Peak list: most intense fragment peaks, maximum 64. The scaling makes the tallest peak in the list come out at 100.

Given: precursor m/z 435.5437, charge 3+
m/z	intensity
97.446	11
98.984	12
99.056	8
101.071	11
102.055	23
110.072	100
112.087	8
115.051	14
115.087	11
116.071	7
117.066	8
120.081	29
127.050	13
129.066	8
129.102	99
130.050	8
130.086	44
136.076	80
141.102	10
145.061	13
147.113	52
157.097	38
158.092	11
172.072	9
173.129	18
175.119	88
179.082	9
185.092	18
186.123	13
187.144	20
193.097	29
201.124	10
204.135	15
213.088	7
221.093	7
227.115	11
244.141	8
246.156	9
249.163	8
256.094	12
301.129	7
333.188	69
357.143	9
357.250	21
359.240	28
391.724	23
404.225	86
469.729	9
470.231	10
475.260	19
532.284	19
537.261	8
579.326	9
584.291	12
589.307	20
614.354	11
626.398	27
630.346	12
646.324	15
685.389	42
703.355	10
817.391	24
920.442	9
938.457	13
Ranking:
1) GSETLGGGGGGAAGTR: secure
Modified residues: none
Mass error: -1.8 ppm
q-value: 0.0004
Protein: Sodium- and chloride-dependent GABA transporter 3 (Slc6a11, P31650)
Protein's organism: Mus musculus
Measured neutral mass: 1303.609 Da
Annotation: 102.06 imm E, 112.09 imm R-NH3, 117.07 a2, 127.05 b2-H2O, 145.06 b2, 158.09 y1-NH3, 172.07 int. GGG, 175.12 y1, 256.09 b3-H2O, 333.19 y3, 357.14 b4-H2O, 404.23 y4, 475.26 y5, 532.28 y6, 589.31 y7, 646.32 y8, 703.36 y9, 817.39 y11

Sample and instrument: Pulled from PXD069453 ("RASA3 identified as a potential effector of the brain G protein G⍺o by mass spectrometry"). Organism(s): Mus musculus. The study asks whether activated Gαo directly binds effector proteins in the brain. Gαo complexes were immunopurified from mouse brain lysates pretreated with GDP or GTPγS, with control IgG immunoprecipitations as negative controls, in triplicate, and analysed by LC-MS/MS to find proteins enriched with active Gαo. Recorded for this sample: material: whole brain lysate immunoprecipitate; treatment: anti-Gαo IP, GTPγS; dose: 100 µM nucleotide; extract: gel plug in-gel tryptic digest. The sample was digested using trypsin. The instrument was Q Exactive Plus, and the fragmentation method was HCD.